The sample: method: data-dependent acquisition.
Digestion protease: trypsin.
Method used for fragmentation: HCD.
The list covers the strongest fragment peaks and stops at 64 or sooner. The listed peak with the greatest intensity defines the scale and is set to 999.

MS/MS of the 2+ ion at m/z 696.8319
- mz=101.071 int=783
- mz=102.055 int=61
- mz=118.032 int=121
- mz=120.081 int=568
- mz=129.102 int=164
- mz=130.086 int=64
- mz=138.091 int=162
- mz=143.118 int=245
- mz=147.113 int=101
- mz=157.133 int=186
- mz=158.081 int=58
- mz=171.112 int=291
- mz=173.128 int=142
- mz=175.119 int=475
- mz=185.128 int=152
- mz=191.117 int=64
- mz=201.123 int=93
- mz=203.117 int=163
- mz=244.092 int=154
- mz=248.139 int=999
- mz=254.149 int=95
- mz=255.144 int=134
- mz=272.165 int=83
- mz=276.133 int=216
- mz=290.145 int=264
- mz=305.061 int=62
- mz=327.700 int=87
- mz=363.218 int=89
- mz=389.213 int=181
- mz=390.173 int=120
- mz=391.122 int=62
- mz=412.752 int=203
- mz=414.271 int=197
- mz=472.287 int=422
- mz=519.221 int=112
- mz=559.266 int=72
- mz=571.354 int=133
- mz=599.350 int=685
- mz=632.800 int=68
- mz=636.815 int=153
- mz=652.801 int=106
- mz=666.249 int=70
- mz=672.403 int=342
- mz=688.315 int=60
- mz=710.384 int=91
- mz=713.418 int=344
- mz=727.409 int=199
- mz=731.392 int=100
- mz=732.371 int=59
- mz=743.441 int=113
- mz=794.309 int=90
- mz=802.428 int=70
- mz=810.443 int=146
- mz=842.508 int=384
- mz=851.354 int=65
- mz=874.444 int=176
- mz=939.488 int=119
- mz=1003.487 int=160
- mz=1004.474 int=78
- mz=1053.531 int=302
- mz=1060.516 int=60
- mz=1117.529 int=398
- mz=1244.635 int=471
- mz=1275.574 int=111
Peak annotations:
175.119	y1 +R
290.145	y2 +D
389.213	y3 +V
599.350	y5 +PI
727.409	y6 +Q
874.444	y7 +M(ox)
1003.487	y8 +E
1117.529	y9 +N
559.266	y9++
632.800	y10++ +F
276.133	b2 +(cam)-AF
390.173	b3 +N
519.221	b4 +E
666.249	b5 +M(ox)
794.309	b6 +Q
710.384	y6-NH3
810.443	y7-CH4SO
939.488	y8-CH4SO
1053.531	y9-CH4SO
101.071	a1
248.139	a2
688.315	parent-NH3++
244.092	int. NE
102.055	imm. E
120.081	imm. F
Proposed sequence: (cam)-AFNEM(ox)QPIVDR
Confidence in the match: 80%
Measured neutral mass: 1391.649 Da